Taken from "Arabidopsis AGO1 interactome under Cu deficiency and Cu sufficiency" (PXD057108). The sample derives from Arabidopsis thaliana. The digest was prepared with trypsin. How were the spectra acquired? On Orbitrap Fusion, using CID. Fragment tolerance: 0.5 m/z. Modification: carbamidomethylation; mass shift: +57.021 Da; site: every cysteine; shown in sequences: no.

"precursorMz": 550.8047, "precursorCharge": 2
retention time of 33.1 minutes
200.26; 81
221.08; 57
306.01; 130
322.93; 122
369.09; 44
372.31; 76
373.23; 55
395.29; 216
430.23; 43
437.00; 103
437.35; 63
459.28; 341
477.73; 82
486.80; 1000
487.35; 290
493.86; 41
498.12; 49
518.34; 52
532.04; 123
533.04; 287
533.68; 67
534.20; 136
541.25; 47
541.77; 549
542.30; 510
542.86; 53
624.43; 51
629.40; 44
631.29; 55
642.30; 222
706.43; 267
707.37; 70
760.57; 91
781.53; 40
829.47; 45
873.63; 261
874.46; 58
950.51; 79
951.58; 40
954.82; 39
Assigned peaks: y3 (372.31), y4 (459.28), y5-NH3 (541.25), precursor-H2O 2+ (541.77), b7-H2O (624.43), y6 (629.40), b7 (642.30), y8 (829.47)
Shortlist:
#1 ASIEAAVSPQK - 98%
Mods: none | Chemical formula: C47H81N13O17 | Theoretical neutral mass: 1099.5873 Da | Explained intensity: 23% | Observed mass: 1099.595 Da | Order not shown by the fragments: A1-I3, E4-A5, A6-V7, P9-K11